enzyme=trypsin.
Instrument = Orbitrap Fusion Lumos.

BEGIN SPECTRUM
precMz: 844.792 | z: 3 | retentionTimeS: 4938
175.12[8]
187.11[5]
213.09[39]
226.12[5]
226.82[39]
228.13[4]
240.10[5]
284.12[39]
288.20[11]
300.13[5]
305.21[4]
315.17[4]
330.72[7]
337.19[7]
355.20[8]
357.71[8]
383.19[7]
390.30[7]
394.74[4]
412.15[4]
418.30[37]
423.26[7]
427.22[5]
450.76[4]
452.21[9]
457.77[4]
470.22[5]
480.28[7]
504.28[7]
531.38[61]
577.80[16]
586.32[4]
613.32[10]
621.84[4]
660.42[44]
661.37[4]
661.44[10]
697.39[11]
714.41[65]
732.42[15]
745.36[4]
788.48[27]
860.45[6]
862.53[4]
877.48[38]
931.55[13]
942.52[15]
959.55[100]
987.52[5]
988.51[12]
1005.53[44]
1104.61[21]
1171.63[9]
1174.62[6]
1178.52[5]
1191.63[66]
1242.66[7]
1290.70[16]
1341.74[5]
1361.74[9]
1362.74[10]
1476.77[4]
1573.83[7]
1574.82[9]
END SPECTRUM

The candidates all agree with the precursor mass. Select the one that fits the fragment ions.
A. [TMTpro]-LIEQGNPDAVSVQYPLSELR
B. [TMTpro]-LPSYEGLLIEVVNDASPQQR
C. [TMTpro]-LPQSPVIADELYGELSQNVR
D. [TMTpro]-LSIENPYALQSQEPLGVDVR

A fits best.

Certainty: 99%
Assigned peaks: 175.12 -> y1, 187.11 -> VS internal, 213.09 -> PD internal, 228.13 -> VQ internal, 284.12 -> PDA internal, 288.20 -> y2, 300.13 -> QGN internal, 305.21 -> intact tag, 315.17 -> SVQ internal, 357.71 -> y6++, 383.19 -> PDAV internal, 390.30 -> a1, 418.30 -> b1, 427.22 -> PLSE internal, 470.22 -> PDAVS internal, 504.28 -> y4, 531.38 -> b2, 660.42 -> b3, 697.39 -> y6-NH3, 714.41 -> y6, 788.48 -> b4, 860.45 -> y7-NH3, 877.48 -> y7, 931.55 -> a6, 942.52 -> b6-NH3, 959.55 -> b6, 987.52 -> y8-H2O, 988.51 -> y8-NH3, 1005.53 -> y8, 1104.61 -> y9, 1171.63 -> b8, 1174.62 -> y10-NH3, 1191.63 -> y10, 1242.66 -> b9, 1290.70 -> y11, 1341.74 -> b10, 1361.74 -> y12, 1362.74 -> y12 iso1, 1476.77 -> y13, 1573.83 -> y14, 1574.82 -> y14 iso1